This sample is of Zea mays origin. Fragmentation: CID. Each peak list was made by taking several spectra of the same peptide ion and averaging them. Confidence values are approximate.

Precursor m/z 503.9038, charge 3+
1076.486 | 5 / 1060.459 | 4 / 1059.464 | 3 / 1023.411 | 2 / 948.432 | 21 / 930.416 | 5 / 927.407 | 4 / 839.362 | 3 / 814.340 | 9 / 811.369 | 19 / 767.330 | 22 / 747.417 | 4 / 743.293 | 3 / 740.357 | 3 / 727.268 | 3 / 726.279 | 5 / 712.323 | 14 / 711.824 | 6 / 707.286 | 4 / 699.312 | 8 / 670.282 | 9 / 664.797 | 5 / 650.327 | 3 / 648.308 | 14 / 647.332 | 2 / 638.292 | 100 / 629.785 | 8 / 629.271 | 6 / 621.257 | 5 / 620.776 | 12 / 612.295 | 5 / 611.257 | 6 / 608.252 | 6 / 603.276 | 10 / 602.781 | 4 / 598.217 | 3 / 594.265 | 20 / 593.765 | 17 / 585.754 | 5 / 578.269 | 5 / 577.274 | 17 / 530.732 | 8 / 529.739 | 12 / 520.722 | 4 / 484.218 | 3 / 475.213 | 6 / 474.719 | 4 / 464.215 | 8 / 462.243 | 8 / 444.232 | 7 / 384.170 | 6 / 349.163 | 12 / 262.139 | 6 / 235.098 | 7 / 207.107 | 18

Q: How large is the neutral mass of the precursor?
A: The expression (m/z − 1.00728) × 3 evaluates to 1508.690 Da.

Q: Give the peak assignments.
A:
y2 +DK: 262.139
y3 +S: 349.163
y4 +L: 462.243
y5 +D: 577.274
y6 +A: 648.308
y7 +Y: 811.369
y8 +H: 948.432
y8(2+): 474.719
y9 +Q: 1076.486
y10(2+) +Q: 602.781
y11(2+) +A: 638.292
y12(2+) +F: 711.824
b6: 699.312
y4-H2O: 444.232
y8-H2O: 930.416
y9-NH3: 1059.464
y9-H2O(2+): 529.739
y10-H2O(2+): 593.765
y10-NH3(2+): 594.265
y11-NH3(2+): 629.785
a2: 207.107
y5+i: 578.269
y9-NH3+i: 1060.459

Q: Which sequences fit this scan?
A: SFAQQHYADLSDK
Est. probability: 0.99

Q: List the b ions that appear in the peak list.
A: b6.

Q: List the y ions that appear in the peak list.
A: y2, y3, y4, y5, y6, y7, y8, y9, y10, y11 and y12.

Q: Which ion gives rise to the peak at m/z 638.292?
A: The ion observed at m/z 638.292 is y11(2+). It represents the last 11 residues (AQQHYADLSDK), charge 2+.

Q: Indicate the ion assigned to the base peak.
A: What appears at m/z 638.292 is y11(2+), namely the last 11 residues (AQQHYADLSDK), charge 2+.